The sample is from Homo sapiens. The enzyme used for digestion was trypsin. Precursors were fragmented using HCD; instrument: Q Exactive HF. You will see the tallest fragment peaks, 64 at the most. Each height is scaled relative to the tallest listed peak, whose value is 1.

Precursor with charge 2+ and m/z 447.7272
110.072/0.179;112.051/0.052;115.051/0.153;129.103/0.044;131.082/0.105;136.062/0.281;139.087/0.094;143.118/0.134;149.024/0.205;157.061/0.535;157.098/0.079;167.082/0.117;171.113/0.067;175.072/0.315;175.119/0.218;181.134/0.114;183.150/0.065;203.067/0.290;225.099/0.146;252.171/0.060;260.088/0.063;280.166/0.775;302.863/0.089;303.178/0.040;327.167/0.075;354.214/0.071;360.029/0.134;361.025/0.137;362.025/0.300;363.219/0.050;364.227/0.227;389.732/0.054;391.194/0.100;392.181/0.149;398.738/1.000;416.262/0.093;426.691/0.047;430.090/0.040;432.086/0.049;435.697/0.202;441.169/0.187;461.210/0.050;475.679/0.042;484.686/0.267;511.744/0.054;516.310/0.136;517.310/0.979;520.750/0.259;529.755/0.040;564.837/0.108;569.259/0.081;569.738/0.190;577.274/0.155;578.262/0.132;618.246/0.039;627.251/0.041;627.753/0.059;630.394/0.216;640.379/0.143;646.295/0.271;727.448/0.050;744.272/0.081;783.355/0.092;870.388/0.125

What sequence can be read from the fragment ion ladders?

The neutral mass calculated from the precursor m/z 447.7272 and charge 2+ is 893.440 Da.

y ladder from the C-terminus, baseline water + proton = 19.018:
y1 175.119: +156.101 = R
y2 303.178: +128.059 = Q
y3 416.262: +113.084 = L/I
y4 517.310: +101.048 = T
y5 630.394: +113.084 = L/I
y6 727.448: +97.054 = P
The gap from the last y ion to the whole peptide (MH+) is 167.00, which corresponds to S(+79.97)

The matched peptide reads S[+79.9663]PITIQR and has a calculated mass of 893.437 Da. The steps do not tell L from I, so the letters chosen there are not shown by the ladders.

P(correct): 0.99
Identified fragments: p-H3PO4++ at 398.738; y4 at 517.310; b3-H3PO4 at 280.166; y6++ at 364.227; y1 at 175.119; y5 at 630.394; b2-H3PO4 at 167.082; y3 at 416.262; y6 at 727.448; y2 at 303.178